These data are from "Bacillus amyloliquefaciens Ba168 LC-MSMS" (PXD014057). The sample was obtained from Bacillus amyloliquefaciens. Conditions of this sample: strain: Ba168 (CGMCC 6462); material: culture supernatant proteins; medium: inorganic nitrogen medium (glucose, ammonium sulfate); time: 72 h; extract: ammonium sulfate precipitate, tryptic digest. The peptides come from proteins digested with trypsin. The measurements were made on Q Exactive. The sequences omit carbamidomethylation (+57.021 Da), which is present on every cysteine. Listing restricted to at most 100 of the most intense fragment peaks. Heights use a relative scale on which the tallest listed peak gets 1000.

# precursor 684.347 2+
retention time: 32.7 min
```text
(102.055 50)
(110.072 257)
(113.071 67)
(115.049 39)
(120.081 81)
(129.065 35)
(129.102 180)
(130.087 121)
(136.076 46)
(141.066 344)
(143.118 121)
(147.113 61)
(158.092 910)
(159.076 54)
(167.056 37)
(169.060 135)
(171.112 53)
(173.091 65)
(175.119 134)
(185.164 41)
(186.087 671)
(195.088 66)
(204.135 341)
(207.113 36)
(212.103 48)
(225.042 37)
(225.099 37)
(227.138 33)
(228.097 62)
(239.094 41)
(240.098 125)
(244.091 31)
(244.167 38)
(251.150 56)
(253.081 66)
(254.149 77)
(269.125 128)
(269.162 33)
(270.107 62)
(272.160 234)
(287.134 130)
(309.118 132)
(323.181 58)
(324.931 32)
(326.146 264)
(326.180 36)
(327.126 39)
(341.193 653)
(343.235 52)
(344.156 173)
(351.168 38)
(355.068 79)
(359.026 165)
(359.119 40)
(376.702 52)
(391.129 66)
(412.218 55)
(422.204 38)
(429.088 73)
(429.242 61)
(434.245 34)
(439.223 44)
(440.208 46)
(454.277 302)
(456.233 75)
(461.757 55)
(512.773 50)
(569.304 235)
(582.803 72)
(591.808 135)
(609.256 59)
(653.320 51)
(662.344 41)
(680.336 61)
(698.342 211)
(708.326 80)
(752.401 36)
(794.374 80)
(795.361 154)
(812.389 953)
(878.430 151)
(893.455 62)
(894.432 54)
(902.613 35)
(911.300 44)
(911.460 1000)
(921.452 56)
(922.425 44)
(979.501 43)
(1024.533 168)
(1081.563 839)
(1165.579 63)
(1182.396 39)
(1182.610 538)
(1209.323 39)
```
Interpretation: NATGLVNEDLHGK - confident
Modified residues: none
Formula: C57H94N18O21
Matched intensity: 79%
Cleavages seen: 11 of 12
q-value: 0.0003
Neutral mass: 1366.679 Da
Residues the ladder does not order: N1-A2
Ions assigned:
147.113: y1
204.135: y2
341.193: y3
454.277: y4
569.304: y5
698.342: y6
812.389: y7
911.460: y8
456.233: y8^2+
1024.533: y9
512.773: y9^2+
1081.563: y10
1182.610: y11
591.808: y11^2+
186.087: b2
287.134: b3
344.156: b4
129.102: y1-H2O
130.087: y1-NH3
323.181: y3-H2O
680.336: y6-H2O
794.374: y7-H2O
795.361: y7-NH3
893.455: y8-H2O
894.432: y8-NH3
1165.579: y11-NH3
582.803: y11-H2O^2+
169.060: b2-NH3
269.125: b3-H2O
270.107: b3-NH3
326.146: b4-H2O
327.126: b4-NH3
653.320: b7-NH3
158.092: a2
141.066: internal TG-H2O
143.118: internal GL-CO
159.076: internal TG
171.112: internal GL
173.091: internal AT
195.088: internal HG
244.091: internal NE
251.150: internal LH
254.149: internal TGL-H2O
272.160: internal TGL
359.119: internal NED
102.055: E immonium
110.072: H immonium